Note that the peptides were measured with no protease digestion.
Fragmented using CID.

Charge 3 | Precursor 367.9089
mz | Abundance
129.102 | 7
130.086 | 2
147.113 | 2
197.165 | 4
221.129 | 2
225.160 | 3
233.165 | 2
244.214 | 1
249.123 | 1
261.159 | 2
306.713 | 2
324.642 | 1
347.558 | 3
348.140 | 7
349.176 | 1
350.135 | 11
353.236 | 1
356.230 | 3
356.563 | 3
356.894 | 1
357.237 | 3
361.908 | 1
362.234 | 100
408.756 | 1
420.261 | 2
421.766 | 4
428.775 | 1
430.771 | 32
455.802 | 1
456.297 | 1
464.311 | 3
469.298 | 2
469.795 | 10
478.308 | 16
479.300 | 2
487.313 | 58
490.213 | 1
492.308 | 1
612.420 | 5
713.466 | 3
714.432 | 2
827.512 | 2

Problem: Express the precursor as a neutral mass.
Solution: It comes to 1100.705 Da, via (m/z − 1.00728) × 3.

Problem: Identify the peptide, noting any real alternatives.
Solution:
- KLFTPRLVK	0.99

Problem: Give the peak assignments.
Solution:
147.113 → y1
612.420 → y5
306.713 → y5(2+)
713.466 → y6
357.237 → y6(2+)
430.771 → y7(2+)
487.313 → y8(2+)
428.775 → b7(2+)
478.308 → b8(2+)
129.102 → y1-H2O
130.086 → y1-NH3
421.766 → y7-H2O(2+)
225.160 → b2-NH3
420.261 → b7-NH3(2+)
469.298 → b8-H2O(2+)
469.795 → b8-NH3(2+)
361.908 → prec-H2O(3+)
362.234 → prec-NH3(3+)
221.129 → internal FT-CO
233.165 → internal LF-CO
249.123 → internal FT
261.159 → internal LF

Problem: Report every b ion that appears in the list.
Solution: b7 and b8.

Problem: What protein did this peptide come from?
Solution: Nucleolar protein 14 (NOP14, P78316), residues 764 to 772.

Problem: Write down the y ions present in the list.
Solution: y1, y5, y6, y7 and y8.